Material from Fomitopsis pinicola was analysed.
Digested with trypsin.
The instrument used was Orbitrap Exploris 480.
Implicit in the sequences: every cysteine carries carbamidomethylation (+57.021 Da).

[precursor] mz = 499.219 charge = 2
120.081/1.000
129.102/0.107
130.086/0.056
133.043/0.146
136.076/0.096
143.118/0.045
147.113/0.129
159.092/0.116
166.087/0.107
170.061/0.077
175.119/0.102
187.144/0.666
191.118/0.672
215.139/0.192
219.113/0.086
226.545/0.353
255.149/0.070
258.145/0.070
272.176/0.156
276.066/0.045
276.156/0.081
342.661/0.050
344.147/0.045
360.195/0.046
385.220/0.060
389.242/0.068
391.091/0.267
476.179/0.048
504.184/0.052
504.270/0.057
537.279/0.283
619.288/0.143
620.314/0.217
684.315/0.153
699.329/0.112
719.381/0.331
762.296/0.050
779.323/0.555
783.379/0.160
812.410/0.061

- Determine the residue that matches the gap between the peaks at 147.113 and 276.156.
  The spacing comes out at 129.043. That corresponds to glutamate (E), residue mass 129.043.

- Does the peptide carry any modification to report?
  Negative.

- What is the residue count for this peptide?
  8 residues long.

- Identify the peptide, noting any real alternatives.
  1. AFCDDLEK 0.99

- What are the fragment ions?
  147.113 -> y(1); 276.156 -> y(2); 389.242 -> y(3); 504.270 -> y(4); 619.288 -> y(5); 779.323 -> y(6); 219.113 -> b(2); 129.102 -> y(1)-H2O; 130.086 -> y(1)-NH3; 258.145 -> y(2)-H2O; 762.296 -> y(6)-NH3; 191.118 -> a(2); 276.066 -> int(CD); 344.147 -> int(DDL); 391.091 -> int(CDD); 120.081 -> F immonium; 133.043 -> C(cam) immonium